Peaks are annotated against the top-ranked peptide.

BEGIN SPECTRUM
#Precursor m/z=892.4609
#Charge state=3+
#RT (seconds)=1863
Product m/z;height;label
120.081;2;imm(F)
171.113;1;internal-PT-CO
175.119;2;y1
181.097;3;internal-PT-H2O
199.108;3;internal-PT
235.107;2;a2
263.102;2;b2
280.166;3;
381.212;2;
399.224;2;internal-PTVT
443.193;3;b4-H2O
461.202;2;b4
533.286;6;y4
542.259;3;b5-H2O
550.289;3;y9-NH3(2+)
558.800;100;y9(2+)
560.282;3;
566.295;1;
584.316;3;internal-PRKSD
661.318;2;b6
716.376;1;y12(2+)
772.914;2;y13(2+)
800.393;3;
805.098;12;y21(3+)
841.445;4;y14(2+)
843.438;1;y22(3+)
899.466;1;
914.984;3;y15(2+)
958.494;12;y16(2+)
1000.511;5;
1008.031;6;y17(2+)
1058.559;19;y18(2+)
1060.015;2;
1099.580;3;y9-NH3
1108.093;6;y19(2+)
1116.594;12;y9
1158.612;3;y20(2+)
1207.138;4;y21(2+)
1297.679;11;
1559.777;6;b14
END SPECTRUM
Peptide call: FDPTVTVSFHLTVDPRKSDQMVR (99%)
Modified residues: none
Chemical formula: C118H187N33O36S
Theoretical neutral mass: 2674.3537 Da
Mass error: +2.7 ppm
Cleavages seen: 14 of 22
From protein: Large ribosomal subunit protein uL1 (rplA, B2UQY5)
Residues: 39-61
Protein's organism: Akkermansia muciniphila
Observed mass: 2674.361 Da
Residues whose order the peaks leave open: T12-D14, P15-D19, Q20-V22

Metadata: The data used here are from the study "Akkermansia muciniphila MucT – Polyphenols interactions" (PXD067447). The sample under study is from Akkermansia muciniphila ATCC BAA-835. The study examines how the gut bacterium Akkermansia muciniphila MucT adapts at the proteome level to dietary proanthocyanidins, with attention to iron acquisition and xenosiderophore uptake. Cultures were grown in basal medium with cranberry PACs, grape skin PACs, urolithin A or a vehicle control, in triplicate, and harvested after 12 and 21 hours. Experimental condition: strain: MucT (ATCC BAA-835); material: cells; medium: basal medium; treatment: vehicle control; time: 21 h. Proteolysis: trypsin. Mass spectrometer Orbitrap Exploris 480, fragmentation HCD.